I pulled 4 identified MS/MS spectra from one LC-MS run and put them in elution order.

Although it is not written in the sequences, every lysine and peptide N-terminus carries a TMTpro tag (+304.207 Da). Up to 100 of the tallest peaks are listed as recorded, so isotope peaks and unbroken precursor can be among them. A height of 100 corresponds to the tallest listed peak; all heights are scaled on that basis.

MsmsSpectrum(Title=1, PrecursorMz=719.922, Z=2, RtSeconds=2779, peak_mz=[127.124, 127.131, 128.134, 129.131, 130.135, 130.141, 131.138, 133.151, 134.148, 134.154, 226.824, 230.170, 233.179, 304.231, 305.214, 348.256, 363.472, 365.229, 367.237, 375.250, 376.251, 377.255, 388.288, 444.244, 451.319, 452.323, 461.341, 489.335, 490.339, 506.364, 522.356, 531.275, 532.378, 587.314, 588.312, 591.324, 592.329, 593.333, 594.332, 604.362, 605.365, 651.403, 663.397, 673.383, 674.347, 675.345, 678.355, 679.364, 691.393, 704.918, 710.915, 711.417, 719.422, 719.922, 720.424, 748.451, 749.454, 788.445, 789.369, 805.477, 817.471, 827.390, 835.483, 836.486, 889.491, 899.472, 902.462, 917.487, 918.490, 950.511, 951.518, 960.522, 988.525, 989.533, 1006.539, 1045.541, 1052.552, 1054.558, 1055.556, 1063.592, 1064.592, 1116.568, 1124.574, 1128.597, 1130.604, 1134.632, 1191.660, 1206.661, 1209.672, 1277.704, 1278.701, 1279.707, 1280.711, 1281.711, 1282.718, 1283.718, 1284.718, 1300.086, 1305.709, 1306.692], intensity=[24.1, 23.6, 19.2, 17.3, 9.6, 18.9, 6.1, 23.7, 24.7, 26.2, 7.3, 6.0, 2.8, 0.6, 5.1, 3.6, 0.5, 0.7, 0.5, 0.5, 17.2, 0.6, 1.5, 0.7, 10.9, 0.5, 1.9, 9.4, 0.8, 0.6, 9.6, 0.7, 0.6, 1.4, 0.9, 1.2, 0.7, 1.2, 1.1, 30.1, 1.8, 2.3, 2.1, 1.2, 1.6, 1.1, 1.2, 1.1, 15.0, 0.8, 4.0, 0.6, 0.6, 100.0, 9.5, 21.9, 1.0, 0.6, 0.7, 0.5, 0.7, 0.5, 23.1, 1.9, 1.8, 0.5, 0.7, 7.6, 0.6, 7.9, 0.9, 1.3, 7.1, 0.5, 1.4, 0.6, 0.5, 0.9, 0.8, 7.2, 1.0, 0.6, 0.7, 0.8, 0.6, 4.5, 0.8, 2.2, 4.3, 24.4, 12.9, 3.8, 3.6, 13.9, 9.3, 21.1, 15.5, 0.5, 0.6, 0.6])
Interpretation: AIDSPEAK - 99%
Annotated peaks: 127.12: tag reporter | 127.13: tag reporter | 128.13: tag reporter | 129.13: tag reporter | 130.14: tag reporter | 130.14: tag reporter | 131.14: tag reporter | 133.15: tag reporter | 134.15: tag reporter | 134.15: tag reporter | 305.21: intact tag | 348.26: a1 | 376.25: b1 | 377.26: b1 M+1 | 451.32: y1 | 452.32: y1 M+1 | 461.34: a2 | 489.34: b2 | 490.34: b2 M+1 | 522.36: y2 | 604.36: b3 | 605.37: b3 M+1 | 651.40: y3 | 663.40: a4 | 673.38: b4-H2O | 691.39: b4 | 710.92: precursor-H2O++ | 711.42: precursor-H2O++ M+1 | 719.92: precursor++ | 720.42: precursor++ M+1 | 748.45: y4 | 749.45: y4 M+1 | 788.45: b5 | 817.47: y5-H2O | 835.48: y5 | 836.49: y5 M+1 | 889.49: a6 | 899.47: b6-H2O | 917.49: b6 | 918.49: b6 M+1 | 950.51: y6 | 951.52: y6 M+1 | 988.53: b7 | 989.53: b7 M+1 | 1063.59: y7 | 1064.59: y7 M+1

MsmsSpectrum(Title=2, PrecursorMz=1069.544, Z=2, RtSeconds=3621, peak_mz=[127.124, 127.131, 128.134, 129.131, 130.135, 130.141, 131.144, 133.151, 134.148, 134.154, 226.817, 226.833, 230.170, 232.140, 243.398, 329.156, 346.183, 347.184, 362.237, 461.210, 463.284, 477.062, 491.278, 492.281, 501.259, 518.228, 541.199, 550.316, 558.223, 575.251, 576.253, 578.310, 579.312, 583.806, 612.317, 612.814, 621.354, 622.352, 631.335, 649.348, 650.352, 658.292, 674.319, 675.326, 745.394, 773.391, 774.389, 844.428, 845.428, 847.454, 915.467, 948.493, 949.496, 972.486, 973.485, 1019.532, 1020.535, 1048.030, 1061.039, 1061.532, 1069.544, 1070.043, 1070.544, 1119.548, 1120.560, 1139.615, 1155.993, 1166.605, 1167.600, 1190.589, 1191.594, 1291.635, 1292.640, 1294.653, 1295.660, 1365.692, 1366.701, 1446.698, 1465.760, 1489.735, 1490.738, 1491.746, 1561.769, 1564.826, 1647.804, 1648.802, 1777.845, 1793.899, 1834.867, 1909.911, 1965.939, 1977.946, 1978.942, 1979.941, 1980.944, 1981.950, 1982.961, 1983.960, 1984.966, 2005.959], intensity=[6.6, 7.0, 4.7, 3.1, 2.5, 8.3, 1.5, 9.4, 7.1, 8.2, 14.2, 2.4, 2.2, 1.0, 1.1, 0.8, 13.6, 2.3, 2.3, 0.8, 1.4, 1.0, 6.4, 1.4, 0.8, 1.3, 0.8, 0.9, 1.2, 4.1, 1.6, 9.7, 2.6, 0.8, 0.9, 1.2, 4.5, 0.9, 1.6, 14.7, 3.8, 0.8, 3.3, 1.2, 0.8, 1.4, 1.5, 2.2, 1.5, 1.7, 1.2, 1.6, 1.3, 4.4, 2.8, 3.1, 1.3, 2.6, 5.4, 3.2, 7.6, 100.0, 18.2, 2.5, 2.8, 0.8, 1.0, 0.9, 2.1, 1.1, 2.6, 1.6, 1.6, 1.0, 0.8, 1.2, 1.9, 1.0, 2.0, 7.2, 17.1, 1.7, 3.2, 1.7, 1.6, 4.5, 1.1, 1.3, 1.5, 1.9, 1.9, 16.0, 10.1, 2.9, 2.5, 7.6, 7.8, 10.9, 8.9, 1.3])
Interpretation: GESAPTTAFGAAVVGGDNGR - 99%
Annotated peaks: 127.12: tag reporter | 127.13: tag reporter | 128.13: tag reporter | 129.13: tag reporter | 130.14: tag reporter | 130.14: tag reporter | 131.14: tag reporter | 133.15: tag reporter | 134.15: tag reporter | 134.15: tag reporter | 232.14: y2 | 329.16: y3-NH3 | 346.18: y3 | 347.18: y3 M+1 | 362.24: b1 | 461.21: y4 | 463.28: a2 | 491.28: b2 | 492.28: b2 M+1 | 518.23: y5 | 550.32: a3 | 558.22: y6-NH3 | 575.25: y6 | 576.25: y6 M+1 | 578.31: b3 | 579.31: b3 M+1 | 621.35: a4 | 622.35: a4 M+1 | 631.34: b4-H2O | 649.35: b4 | 650.35: b4 M+1 | 674.32: y7 | 675.33: y7 M+1 | 773.39: y8 | 844.43: y9 | 845.43: y9 M+1 | 847.45: b6 | 915.47: y10 | 948.49: b7 | 949.50: b7 M+1 | 972.49: y11 | 973.49: y11 M+1 | 1019.53: b8 | 1020.54: b8 M+1 | 1061.04: precursor-NH3++ | 1061.53: precursor-NH3++ M+1 | 1069.54: precursor++ | 1119.55: y12 | 1120.56: y12 M+1 | 1166.61: b9 | 1190.59: y13 | 1291.64: y14 | 1292.64: y14 M+1 | 1294.65: b11 | 1295.66: b11 M+1 | 1365.69: b12 | 1366.70: b12 M+1 | 1489.74: y16 | 1647.80: y18

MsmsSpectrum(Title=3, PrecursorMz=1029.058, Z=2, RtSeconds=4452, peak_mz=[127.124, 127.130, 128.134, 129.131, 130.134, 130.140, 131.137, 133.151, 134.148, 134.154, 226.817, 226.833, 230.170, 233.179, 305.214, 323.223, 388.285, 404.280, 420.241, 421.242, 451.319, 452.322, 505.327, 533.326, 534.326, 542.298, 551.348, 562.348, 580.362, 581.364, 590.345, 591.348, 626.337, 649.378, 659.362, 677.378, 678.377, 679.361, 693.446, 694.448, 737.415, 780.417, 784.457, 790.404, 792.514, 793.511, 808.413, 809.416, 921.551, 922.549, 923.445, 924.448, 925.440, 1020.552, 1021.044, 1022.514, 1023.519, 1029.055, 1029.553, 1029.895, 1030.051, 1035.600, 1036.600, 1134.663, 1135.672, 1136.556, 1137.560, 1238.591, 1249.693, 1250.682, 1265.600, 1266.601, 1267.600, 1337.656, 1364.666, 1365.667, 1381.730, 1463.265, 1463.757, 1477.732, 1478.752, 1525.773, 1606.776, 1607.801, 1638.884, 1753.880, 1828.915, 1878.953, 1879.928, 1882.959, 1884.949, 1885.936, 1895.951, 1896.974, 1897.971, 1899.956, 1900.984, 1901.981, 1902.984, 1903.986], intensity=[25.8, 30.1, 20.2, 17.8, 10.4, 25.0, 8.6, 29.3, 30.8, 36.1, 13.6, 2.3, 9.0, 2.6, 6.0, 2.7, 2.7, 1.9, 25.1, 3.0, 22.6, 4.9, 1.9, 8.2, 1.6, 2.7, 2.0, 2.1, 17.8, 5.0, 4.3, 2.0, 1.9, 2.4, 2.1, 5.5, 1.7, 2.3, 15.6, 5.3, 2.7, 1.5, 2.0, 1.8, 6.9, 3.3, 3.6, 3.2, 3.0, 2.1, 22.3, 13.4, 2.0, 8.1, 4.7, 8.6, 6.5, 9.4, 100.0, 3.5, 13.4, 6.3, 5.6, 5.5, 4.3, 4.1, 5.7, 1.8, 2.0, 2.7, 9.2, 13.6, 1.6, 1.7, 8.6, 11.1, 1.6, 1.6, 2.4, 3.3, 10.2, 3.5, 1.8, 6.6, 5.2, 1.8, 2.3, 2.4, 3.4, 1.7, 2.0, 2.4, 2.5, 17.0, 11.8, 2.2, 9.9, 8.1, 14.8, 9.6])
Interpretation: DLGSMDVNEVIEK - 99%
Annotated peaks: 127.12: tag reporter | 127.13: tag reporter | 128.13: tag reporter | 129.13: tag reporter | 130.13: tag reporter | 130.14: tag reporter | 131.14: tag reporter | 133.15: tag reporter | 134.15: tag reporter | 134.15: tag reporter | 305.21: intact tag | 420.24: b1 | 421.24: b1 M+1 | 451.32: y1 | 452.32: y1 M+1 | 505.33: a2 | 533.33: b2 | 534.33: b2 M+1 | 562.35: a3 | 580.36: y2 | 581.36: y2 M+1 | 590.35: b3 | 591.35: b3 M+1 | 659.36: b4-H2O | 677.38: b4 | 678.38: b4 M+1 | 693.45: y3 | 694.45: y3 M+1 | 790.40: b5-H2O | 792.51: y4 | 793.51: y4 M+1 | 808.41: b5 | 809.42: b5 M+1 | 921.55: y5 | 922.55: y5 M+1 | 923.45: b6 | 924.45: b6 M+1 | 1022.51: b7 | 1023.52: b7 M+1 | 1029.06: precursor++ | 1035.60: y6 | 1036.60: y6 M+1 | 1134.66: y7 | 1135.67: y7 M+1 | 1136.56: b8 | 1137.56: b8 M+1 | 1249.69: y8 | 1265.60: b9 | 1266.60: b9 M+1 | 1267.60: b9 M+2 | 1364.67: b10 | 1365.67: b10 M+1

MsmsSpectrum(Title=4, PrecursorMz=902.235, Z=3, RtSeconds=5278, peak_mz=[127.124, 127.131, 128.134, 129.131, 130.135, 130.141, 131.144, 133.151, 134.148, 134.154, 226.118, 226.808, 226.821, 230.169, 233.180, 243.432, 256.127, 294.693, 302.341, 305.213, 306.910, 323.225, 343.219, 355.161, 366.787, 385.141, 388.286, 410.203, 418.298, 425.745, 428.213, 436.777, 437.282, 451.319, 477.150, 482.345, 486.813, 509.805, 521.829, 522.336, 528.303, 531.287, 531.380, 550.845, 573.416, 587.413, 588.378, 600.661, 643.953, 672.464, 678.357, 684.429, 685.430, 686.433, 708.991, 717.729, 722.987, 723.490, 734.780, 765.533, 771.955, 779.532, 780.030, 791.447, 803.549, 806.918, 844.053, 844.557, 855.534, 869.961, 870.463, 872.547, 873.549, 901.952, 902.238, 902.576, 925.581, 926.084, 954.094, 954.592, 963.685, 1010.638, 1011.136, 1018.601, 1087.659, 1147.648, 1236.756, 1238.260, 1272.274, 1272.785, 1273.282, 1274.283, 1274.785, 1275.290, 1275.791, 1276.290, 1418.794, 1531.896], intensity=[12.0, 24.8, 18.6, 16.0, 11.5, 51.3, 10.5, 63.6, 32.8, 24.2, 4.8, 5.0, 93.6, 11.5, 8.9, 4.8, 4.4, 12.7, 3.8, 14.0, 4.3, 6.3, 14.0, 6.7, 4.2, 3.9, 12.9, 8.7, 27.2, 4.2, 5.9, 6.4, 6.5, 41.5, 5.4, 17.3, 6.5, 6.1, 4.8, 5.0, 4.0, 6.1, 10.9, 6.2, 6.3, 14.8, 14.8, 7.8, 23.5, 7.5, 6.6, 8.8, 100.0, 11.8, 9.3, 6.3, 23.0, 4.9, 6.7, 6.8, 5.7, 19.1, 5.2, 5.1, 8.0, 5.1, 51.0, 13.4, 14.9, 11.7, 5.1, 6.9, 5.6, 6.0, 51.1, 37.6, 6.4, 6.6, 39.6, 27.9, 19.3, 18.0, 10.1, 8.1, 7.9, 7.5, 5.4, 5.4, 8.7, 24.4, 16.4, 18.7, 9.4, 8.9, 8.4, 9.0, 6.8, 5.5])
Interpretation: LIKPLLGTLEYGLPHK - 99%
Annotated peaks: 127.12: tag reporter | 127.13: tag reporter | 128.13: tag reporter | 129.13: tag reporter | 130.14: tag reporter | 130.14: tag reporter | 131.14: tag reporter | 133.15: tag reporter | 134.15: tag reporter | 134.15: tag reporter | 294.69: y2++ | 305.21: intact tag | 343.22: y3++ | 418.30: b1 | 451.32: y1 | 482.35: b3++ | 509.81: y6++ | 531.38: b2 | 587.41: b5++ | 588.38: y2 | 643.95: b6++ | 672.46: b7++ | 685.43: y3 | 686.43: y3 M+1 | 722.99: b8++ | 723.49: b8++ M+1 | 779.53: b9++ | 780.03: b9++ M+1 | 844.05: b10++ | 844.56: b10++ M+1 | 855.53: y5 | 902.24: precursor+++ | 902.58: precursor+++ M+1 | 925.58: b11++ | 926.08: b11++ M+1 | 954.09: b12++ | 954.59: b12++ M+1 | 963.69: b3 | 1010.64: b13++ | 1011.14: b13++ M+1 | 1018.60: y6 | 1087.66: y14++ | 1147.65: y7 | 1418.79: y10

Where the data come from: The enzyme used for digestion was trypsin. The experiment used Orbitrap Fusion Lumos as its mass spectrometer.